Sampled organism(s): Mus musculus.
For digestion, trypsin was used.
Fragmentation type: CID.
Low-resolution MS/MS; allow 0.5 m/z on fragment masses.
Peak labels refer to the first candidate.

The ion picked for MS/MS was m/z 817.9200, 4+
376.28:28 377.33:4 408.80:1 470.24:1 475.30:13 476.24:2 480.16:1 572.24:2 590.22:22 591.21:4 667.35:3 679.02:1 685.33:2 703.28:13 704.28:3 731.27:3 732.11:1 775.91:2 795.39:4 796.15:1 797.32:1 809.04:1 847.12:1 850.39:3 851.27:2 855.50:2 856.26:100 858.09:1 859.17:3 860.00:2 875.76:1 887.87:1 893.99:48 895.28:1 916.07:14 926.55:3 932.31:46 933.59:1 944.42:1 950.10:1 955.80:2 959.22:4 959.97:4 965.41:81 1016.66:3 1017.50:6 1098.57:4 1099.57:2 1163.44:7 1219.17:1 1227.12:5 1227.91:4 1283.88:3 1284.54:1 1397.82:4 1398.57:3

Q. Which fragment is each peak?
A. {"376.28": "y1+ +K[TMT6plex]", "475.30": "y2+ +V", "590.22": "y3+ +D", "703.28": "y4+ +L", "731.27": "b10++", "795.39": "b11++ +Q", "916.07": "b13++ +QL", "1227.12": "b18++", "1397.82": "b21++ +LLD", "572.24": "y3-H2O+", "685.33": "y4-H2O+", "926.55": "y6-H2O+", "850.39": "b12-H2O++", "377.33": "y1+ M+1", "476.24": "y2+ M+1", "591.21": "y3+ M+1", "704.28": "y4+ M+1"}

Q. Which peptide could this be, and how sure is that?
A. [TMT6plex]-EMAEIRDQMQQQLSDYEQLLDVK[TMT6plex] (confidence 99%)

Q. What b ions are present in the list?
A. b10, b11, b13, b18 and b21.

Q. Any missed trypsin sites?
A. Yes, 1; the enzyme did not cut after R6.